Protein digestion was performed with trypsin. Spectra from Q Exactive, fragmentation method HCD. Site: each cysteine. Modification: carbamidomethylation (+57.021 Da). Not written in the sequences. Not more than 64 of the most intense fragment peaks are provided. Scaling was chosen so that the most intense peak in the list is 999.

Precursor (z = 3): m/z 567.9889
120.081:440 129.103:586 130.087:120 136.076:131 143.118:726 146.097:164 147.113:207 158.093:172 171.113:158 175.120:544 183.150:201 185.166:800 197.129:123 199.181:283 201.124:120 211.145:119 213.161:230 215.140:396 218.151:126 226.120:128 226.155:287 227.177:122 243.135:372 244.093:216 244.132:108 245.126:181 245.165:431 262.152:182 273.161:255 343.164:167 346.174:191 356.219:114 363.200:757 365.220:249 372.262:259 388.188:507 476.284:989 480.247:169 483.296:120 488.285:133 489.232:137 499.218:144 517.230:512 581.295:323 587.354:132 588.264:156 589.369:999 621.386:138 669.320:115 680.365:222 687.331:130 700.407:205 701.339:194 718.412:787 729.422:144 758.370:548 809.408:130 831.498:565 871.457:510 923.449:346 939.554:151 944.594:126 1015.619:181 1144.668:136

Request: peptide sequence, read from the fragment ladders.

The precursor's neutral mass is 1700.945 Da, given m/z 567.9889 and charge 3+.

Series: y; read from: C-terminus; start: water plus a proton (19.018):
y1 175.120: +156.102 = R
y2 262.152: +87.032 = S
y3 363.200: +101.048 = T
y4 476.284: +113.084 = L/I
y5 589.369: +113.085 = L/I
y6 718.412: +129.043 = E
y7 831.498: +113.086 = L/I
y9 1015.619: +184.121 = a mass that would fit A + L/I
y10 1144.668: +129.049 = E
Delta mass, final y ion to intact peptide (MH+): 557.28 = an unread stretch

Starting from a proton (1.007), the b series reads from the N-terminus:
b2 171.113: +170.106 = a mass that would fit A + V, or G + L/I
b? 687.331: +516.218 = an unread stretch
b? 758.370: +71.039 = A
b? 871.457: +113.087 = L/I

Across the two ladders, b 171.113 to the complement of y 1144.668: 387.18 = an unread stretch

These steps get as far as [gap 170.106][gap 387.18]EALLELLTSR, leaving the gaps open. L is written for L/I.

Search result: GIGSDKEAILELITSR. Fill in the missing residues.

GI accounts for the 170.106 gap (calc. 170.106).
GSDK accounts for the 387.18 gap (calc. 387.175).
Whole peptide: calculated 1700.931 Da, measured 1700.945.

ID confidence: very high
What each peak is: 143.12 is a2 | 158.09 is y1-NH3 | 171.11 is b2 | 175.12 is y1 | 197.13 is internal IT-H2O | 199.18 is internal IL-CO | 215.14 is internal IT | 227.18 is internal IL | 243.14 is internal LE | 244.13 is internal DK | 245.13 is y2-NH3 | 262.15 is y2 | 346.17 is y3-NH3 | 356.22 is internal ILE | 363.20 is y3 | 476.28 is y4 | 589.37 is y5 | 669.32 is b7-H2O | 687.33 is b7 | 700.41 is y6-H2O | 718.41 is y6 | 758.37 is b8 | 831.50 is y7 | 871.46 is b9 | 1015.62 is y9 | 1144.67 is y10